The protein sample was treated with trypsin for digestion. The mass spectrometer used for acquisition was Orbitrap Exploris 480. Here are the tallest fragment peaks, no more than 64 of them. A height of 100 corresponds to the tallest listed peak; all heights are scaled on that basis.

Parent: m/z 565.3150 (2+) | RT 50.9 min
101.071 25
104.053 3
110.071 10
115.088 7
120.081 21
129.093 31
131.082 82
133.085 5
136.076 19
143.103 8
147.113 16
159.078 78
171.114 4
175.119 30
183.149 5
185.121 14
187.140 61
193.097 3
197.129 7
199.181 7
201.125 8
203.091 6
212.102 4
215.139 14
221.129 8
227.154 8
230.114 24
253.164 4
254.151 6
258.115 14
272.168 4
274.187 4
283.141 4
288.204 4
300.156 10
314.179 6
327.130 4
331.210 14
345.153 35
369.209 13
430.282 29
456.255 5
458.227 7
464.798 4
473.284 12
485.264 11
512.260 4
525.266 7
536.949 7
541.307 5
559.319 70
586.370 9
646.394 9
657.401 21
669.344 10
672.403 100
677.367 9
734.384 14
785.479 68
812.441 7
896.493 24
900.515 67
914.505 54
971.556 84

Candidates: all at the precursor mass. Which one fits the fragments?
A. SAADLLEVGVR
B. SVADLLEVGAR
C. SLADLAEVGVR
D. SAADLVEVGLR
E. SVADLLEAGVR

A fits best. The b and y ion matches total 12 for A, 1 for B, 6 for C, 9 for D and 3 for E.

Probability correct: 99%
Peak labels:
175.119 y1
274.187 y2
331.210 y3
430.282 y4
559.319 y5
672.403 y6
785.479 y7
900.515 y8
971.556 y9
159.078 b2
230.114 b3
458.227 b5
314.179 y3-17
541.307 y5-18
212.102 b3-18
327.130 b4-18
131.082 a2
300.156 internal-ADL